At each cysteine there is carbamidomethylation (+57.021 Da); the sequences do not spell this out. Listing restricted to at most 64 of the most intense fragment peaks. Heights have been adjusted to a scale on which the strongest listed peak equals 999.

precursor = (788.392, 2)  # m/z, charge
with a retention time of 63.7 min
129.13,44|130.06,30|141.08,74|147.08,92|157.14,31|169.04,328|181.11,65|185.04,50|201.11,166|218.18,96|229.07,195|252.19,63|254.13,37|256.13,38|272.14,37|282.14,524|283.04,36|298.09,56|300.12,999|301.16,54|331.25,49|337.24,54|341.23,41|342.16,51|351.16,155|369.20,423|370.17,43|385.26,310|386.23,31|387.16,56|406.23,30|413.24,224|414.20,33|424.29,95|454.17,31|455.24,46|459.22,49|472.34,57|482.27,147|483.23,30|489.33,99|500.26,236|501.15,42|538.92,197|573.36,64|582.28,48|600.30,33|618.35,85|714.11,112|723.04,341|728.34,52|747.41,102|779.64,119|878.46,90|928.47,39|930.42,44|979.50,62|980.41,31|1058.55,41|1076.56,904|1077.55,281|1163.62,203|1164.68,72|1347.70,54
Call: MPALSPTMEEGTLAK
Estimated confidence: very high, 99%
Alternatives: nothing close
Calculated mass: 1574.7684 Da | Explained intensity: 73% | Precursor neutral mass: 1574.769 Da | Order not shown by the fragments: G11-T12
Identified fragments: 129.13 is y1-H2O, 147.08 is y1, 201.11 is a2 or y2-NH3, 218.18 is y2, 229.07 is b2, 272.14 is a3, 282.14 is b3-H2O, 300.12 is b3, 331.25 is y3, 385.26 is a4, 413.24 is b4, 482.27 is b5-H2O, 489.33 is y5, 500.26 is b5, 501.15 is b5 M+1, 538.92 is y10++, 582.28 is y11++, 600.30 is y6-H2O, 618.35 is y6, 714.11 is y14-H2O++, 723.04 is y14++, 747.41 is y7, 779.64 is p-H2O++, 878.46 is y8, 930.42 is a9, 979.50 is y9, 980.41 is y9 M+1, 1058.55 is y10-H2O, 1076.56 is y10, 1077.55 is y10 M+1, 1163.62 is y11, 1164.68 is y11 M+1, 1347.70 is y13

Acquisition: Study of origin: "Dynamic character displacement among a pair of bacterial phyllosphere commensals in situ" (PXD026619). Species listed for the study: Rhizobium sp. Leaf68 and Sphingomonas sp. Leaf257. The protease here was trypsin. Precursors were fragmented using HCD; instrument: Orbitrap Fusion. MS2 resolution: low (0.5 m/z tolerance).